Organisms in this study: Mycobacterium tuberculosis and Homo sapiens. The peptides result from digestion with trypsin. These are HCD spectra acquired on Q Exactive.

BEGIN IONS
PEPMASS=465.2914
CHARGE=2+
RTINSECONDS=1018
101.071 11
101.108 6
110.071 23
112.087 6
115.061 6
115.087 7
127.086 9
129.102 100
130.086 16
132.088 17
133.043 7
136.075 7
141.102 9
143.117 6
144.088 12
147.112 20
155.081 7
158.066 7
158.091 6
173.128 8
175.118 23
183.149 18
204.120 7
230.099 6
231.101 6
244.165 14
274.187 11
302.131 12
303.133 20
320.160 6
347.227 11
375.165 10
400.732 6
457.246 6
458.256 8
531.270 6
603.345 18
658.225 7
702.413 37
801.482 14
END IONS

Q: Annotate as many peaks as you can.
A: 147.112: y1, 347.227: y3, 603.345: y6, 702.413: y7, 801.482: y8, 129.102: y1-H2O, 130.086: y1-NH3, 458.256: y4-NH3, 101.108: a1, 101.071: immonium Q

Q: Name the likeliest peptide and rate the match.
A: KVVGAQSLK
ID confidence: almost certain
Competing matches: none in contention

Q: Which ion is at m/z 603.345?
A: The signal at m/z 603.345 corresponds to y6, namely the last 6 residues (GAQSLK), charge 1+.